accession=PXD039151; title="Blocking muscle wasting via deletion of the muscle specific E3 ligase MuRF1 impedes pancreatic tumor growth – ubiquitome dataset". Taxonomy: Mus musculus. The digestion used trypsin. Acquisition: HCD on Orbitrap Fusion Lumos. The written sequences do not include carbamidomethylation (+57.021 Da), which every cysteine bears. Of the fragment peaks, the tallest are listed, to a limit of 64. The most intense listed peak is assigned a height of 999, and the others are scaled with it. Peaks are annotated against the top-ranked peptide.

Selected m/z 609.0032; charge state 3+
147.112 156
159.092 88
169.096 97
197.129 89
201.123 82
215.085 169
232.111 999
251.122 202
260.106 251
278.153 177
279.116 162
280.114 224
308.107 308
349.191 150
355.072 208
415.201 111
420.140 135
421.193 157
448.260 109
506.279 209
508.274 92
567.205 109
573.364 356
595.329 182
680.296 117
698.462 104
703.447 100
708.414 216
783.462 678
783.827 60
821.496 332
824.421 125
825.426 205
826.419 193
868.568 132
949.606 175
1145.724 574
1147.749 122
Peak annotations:
* 147.112 = y1
* 278.153 = y2
* 349.191 = y3
* 448.260 = y4
* 595.329 = y5
* 708.414 = y6
* 821.496 = y7
* 949.606 = y8
* 1145.724 = y10
* 573.364 = y10^2+
* 703.447 = y12^2+
* 783.462 = y13^2+
* 260.106 = b2
* 420.140 = b3
* 567.205 = b4
* 680.296 = b5
* 232.111 = a2
* 197.129 = int(PV)
* 280.114 = int(CF-28)
* 308.107 = int(CF)
* 421.193 = int(CFL)
* 698.462 = int(PVKLIF)
Proposed peptide: CVCFLPVKLIFVAMK [confident, 99%]
PTMs: only the fixed ones; Formula: C86H141N19O18S3; Theoretical neutral mass: 1823.9864 Da; Mass error: +0.7 ppm; Share of listed intensity explained: 72%; Bond coverage: 12 of 14; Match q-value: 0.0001; Species: Mus musculus; Order taken from the database: C1-V2, P6-V7